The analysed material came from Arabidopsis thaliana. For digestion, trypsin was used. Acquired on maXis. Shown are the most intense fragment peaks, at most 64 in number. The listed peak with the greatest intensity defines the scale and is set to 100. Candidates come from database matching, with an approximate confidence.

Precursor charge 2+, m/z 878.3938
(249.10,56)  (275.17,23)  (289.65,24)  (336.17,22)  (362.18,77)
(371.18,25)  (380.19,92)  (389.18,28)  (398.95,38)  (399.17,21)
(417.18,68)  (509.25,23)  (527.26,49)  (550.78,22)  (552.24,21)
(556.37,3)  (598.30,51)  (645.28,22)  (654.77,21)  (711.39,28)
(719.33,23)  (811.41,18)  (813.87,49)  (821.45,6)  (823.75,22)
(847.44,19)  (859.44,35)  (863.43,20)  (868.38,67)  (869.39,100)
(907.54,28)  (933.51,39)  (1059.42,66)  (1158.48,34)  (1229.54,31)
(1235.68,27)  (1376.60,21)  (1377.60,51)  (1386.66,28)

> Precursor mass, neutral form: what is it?
The expression (m/z − 1.00728) × 2 evaluates to 1754.773 Da.

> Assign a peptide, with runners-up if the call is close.
(+42.01)-SHIFAVNMFDDFDR [probable]

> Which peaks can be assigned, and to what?
552.24 -> y4, 1059.42 -> y8, 1158.48 -> y9, 1229.54 -> y10, 1376.60 -> y11, 813.87 -> y13++, 380.19 -> b3, 527.26 -> b4, 598.30 -> b5, 811.41 -> b7, 249.10 -> b2-H2O, 362.18 -> b3-H2O, 509.25 -> b4-H2O, 869.39 -> p-H2O++

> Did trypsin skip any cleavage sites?
None were missed.

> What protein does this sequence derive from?
Eukaryotic translation initiation factor 3 subunit B (TIF3B1, Q9C5Z1), residues 133 to 146 (shared; other genes: 4).